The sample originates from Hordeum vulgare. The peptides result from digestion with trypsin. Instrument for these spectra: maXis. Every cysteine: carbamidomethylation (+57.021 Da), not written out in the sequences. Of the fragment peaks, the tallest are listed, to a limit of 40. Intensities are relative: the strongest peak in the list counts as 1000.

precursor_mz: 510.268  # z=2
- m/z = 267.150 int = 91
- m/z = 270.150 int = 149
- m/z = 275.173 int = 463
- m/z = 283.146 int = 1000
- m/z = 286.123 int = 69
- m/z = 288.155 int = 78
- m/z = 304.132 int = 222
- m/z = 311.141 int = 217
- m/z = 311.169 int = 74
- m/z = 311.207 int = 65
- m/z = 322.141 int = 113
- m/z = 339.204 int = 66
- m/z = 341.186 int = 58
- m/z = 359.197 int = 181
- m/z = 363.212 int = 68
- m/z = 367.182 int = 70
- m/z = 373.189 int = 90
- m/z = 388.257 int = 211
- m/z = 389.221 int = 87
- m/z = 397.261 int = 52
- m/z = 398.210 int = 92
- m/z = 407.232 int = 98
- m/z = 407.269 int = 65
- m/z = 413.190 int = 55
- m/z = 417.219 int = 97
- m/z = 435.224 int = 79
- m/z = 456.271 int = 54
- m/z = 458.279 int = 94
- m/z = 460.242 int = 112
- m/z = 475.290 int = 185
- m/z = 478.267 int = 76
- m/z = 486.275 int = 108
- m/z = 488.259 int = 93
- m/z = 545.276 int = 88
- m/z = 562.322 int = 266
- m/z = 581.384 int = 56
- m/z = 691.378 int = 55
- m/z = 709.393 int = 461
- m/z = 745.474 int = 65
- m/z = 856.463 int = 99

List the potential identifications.
YFFSSLAGK
Certainty: very high, 99%

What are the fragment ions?
a2: 283.146
y3: 275.173
y7: 709.393
y6: 562.322
FSS-H2O internal: 304.132
b2: 311.141
y4: 388.257
y5: 475.290
SSLA internal: 359.197
FSS internal: 322.141
y8: 856.463
FSSL internal: 435.224
SSL internal: 288.155
y7-H2O: 691.378

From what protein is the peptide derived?
Predicted protein (F2DHC4), residues 40 to 48.

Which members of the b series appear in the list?
b2.